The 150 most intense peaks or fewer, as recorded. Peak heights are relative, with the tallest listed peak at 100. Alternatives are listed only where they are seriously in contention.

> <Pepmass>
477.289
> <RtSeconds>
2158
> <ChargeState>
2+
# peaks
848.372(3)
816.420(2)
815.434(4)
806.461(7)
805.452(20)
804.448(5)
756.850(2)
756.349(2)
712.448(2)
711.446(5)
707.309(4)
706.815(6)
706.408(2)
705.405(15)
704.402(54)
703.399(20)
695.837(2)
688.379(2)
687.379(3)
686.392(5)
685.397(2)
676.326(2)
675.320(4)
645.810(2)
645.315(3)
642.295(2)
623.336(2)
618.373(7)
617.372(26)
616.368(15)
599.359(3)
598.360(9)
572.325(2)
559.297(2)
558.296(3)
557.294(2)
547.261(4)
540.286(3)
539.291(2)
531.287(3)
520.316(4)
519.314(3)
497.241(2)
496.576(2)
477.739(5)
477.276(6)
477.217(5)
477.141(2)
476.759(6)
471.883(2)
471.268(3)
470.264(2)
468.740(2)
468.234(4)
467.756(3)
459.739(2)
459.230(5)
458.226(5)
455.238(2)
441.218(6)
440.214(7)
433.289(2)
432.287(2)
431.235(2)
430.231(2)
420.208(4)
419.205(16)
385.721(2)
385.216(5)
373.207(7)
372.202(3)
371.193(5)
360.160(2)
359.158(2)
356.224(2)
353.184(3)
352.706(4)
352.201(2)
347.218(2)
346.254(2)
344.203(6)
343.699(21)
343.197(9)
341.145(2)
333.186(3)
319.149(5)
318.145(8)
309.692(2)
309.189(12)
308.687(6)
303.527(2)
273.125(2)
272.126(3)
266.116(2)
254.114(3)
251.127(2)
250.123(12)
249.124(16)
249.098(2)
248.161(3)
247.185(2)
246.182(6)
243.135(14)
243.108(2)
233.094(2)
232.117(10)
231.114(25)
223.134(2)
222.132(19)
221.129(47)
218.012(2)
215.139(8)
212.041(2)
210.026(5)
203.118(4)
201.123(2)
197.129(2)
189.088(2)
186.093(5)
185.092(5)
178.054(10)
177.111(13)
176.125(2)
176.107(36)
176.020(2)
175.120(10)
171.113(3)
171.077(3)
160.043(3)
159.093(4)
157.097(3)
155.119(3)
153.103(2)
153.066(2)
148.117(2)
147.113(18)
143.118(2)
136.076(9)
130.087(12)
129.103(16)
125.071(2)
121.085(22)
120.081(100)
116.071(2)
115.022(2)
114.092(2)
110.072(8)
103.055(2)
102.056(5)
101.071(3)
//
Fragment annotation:
| m/z | ion |
|---|---|
| 102.06 | imm E |
| 129.10 | y1-H2O |
| 130.09 | y1-NH3 |
| 147.11 | y1 |
| 148.12 | y1 M+1 |
| 215.14 | a2 |
| 243.14 | b2 |
| 347.22 | y6-H2O++ |
| 356.22 | b3 |
| 373.21 | y3 |
| 598.36 | y5 |
| 599.36 | y5 M+1 |
| 711.45 | y6 |
| 712.45 | y6 M+1 |
Assignment: LELPKPEK
Confidence: 80%
Runners-up: none
Precursor neutral mass: 952.563 Da

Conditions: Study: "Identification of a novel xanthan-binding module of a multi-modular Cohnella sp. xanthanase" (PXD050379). Species: Cohnella sp. Sample details: strain: 56 VKM B-36720; genome: JAZDQE000000000; material: culture supernatant (secretome); extract: in-gel tryptic digest. Digestion protease: trypsin. Recorded with HCD fragmentation (instrument: Q Exactive HF).